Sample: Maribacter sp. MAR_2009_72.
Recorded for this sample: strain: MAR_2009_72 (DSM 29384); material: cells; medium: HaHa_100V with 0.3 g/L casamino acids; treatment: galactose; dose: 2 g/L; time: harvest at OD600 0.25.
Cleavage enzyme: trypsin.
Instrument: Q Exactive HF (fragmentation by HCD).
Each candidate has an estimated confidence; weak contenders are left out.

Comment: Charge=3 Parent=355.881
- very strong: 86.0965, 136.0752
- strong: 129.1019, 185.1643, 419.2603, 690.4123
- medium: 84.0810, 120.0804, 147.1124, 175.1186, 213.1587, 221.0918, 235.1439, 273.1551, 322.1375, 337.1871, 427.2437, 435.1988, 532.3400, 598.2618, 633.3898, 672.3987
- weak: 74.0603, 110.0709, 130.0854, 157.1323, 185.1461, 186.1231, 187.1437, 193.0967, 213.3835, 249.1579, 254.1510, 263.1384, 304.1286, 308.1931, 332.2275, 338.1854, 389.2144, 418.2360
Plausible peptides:
#1 LVYGTISGKK: very strong, 99%
Modifications: none; Formula: C49H84N12O14; Calculated mass: 1064.6230 Da; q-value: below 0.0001; Protein match: Purine nucleoside phosphorylase (SAMN05192540_0671, A0A1H4K1I0); Protein positions: 64-73; Stretches of unproven order: L1-V2, G8-K9
Interpreted peaks: imm(L/I) = 86.0965, imm(Y) = 136.0752, a2 = 185.1643, y7 = 690.4123, y1-H2O = 129.1019, y4 = 419.2603, imm(K-NH3) = 84.0810, y1 = 147.1124, y6 = 633.3898, VY-CO internal = 235.1439, YG internal = 221.0918, b2 = 213.1587, y8++ = 427.2437, y7-H2O = 672.3987, y5 = 532.3400, SGK internal = 273.1551, YGT internal = 322.1375, y1-NH3 = 130.0854, y8-H2O++ = 418.2360, y3 = 332.2275, YG-CO internal = 193.0967, GK internal = 186.1231, YGT-H2O internal = 304.1286, y6-H2O++ = 308.1931, y1++ = 74.0603, VY internal = 263.1384